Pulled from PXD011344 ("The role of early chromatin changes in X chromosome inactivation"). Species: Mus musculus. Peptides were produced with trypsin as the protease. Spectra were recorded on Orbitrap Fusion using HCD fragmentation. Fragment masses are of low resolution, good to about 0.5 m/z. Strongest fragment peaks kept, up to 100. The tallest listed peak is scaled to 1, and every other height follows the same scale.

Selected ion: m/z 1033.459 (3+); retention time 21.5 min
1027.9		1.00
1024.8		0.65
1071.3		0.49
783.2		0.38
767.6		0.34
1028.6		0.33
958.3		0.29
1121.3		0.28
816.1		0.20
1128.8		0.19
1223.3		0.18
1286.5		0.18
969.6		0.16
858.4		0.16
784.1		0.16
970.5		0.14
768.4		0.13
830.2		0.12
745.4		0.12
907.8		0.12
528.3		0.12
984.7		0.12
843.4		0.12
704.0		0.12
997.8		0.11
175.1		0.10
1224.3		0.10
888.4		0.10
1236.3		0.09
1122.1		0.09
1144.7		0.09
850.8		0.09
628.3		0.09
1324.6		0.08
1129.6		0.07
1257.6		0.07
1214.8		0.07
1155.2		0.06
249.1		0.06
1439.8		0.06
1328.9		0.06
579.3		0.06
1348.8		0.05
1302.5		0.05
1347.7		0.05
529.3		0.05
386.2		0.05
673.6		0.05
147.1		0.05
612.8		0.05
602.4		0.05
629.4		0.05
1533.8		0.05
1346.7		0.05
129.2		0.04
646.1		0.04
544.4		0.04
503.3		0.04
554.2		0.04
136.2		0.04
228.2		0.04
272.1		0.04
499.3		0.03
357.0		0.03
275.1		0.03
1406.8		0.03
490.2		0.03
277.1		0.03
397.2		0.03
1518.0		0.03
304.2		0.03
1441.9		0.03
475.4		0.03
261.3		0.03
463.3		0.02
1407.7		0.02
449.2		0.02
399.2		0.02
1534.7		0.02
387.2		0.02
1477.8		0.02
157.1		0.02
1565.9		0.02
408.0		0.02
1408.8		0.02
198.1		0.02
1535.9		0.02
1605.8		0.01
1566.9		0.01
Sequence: RAGAGDEADDERSELSHVETDTEGGAGPGGR
Estimated probability: 0.90
Chemical formula: C121H192N42O54 | Calculated monoisotopic mass: 3097.3569 Da | Matched intensity: 42% | Cleavages seen: 12 of 30 | Taxon: Mus musculus | Order not fixed by the main ion series: R1-A2, G3-D6, E7-D9, R12-S16, E19-D21, T22-E23, G24-G27, P28-G30
Identified fragments: 1027.9 is parent-H2O 3+ | 1071.3 is y21 2+ | 958.3 is b10 | 1121.3 is b21 2+ | 1128.8 is y22 2+ | 1286.5 is y25 2+ | 858.4 is y10 | 830.2 is b16 2+ | 528.3 is b6 | 843.4 is b9 | 997.8 is y20-H2O 2+ | 175.1 is y1 | 1236.3 is b23 2+ | 628.3 is y8 | 1439.8 is y15 | 1302.5 is y14 | 529.3 is b6 iso1 | 386.2 is y4 | 602.4 is y13 2+ | 629.4 is y8 iso1 | 129.2 is a1 | 544.4 is b11 2+ | 228.2 is b2 | 272.1 is y3-NH3 | 157.1 is y1-H2O